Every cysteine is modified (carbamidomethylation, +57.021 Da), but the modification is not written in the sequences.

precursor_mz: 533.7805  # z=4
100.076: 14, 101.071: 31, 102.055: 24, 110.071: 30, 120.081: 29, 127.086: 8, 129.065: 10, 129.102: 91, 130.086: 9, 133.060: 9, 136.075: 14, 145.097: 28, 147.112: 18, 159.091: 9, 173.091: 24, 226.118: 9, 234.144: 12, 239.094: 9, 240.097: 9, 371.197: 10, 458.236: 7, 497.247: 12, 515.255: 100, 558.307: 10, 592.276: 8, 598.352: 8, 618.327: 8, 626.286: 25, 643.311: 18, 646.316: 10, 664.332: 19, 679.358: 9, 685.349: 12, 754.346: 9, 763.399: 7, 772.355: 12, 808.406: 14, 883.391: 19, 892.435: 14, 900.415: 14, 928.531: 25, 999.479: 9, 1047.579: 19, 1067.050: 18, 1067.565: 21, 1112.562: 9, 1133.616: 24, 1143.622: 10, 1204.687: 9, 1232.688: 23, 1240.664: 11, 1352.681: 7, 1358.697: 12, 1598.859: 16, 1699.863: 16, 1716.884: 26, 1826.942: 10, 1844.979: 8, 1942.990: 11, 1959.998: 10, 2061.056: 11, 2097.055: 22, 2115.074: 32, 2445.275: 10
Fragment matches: 147.112 y1 +K, 234.144 y2 +S, 371.197 y3 +H, 458.236 y4 +S, 515.255 y5 +G, 643.311 y6 +Q, 772.355 y7 +E, 900.415 y8 +Q, 999.479 y9 +V, 1112.562 y10 +L, 1240.664 y11 +K, 685.349 y12^2 +E, 1716.884 y15 +TFV, 1844.979 y16 +K, 1959.998 y17 +D, 2061.056 y18 +T, 173.091 b2 +AT, 664.332 b6, 763.399 b7 +V, 892.435 b8 +E, 1133.616 b10 +KL, 1232.688 b11 +V, 129.102 y1-18, 130.086 y1-17, 497.247 y5-18, 626.286 y6-17, 754.346 y7-18, 883.391 y8-17, 1352.681 y12-17, 1699.863 y15-17, 1826.942 y16-18, 1942.990 y17-17, 646.316 b6-18, 558.307 b10-18^2, 145.097 a2, 1204.687 a11, 101.071 imm. Q, 102.055 imm. E, 110.071 imm. H, 120.081 imm. F
Peptide call: ATDKTFVEKLVQEQGSHSK
Probability correct: 99%
Monoisotopic mass: 2131.0909 Da | Precursor mass error: +0.9 ppm | Cleavages seen: 17 of 18 | Organism: Homo sapiens | Order taken from the database: T5-F6

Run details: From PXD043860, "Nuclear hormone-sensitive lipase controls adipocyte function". Sample from Homo sapiens. The study asks how nuclear hormone-sensitive lipase (HSL) controls adipocyte function, including which nuclear proteins HSL interacts with. Proteomics was used to identify HSL protein-protein interaction partners in adipocytes. Digested with trypsin. Source instrument: Q Exactive. Fragments with a clear isotope pattern were recalculated as singly charged ions.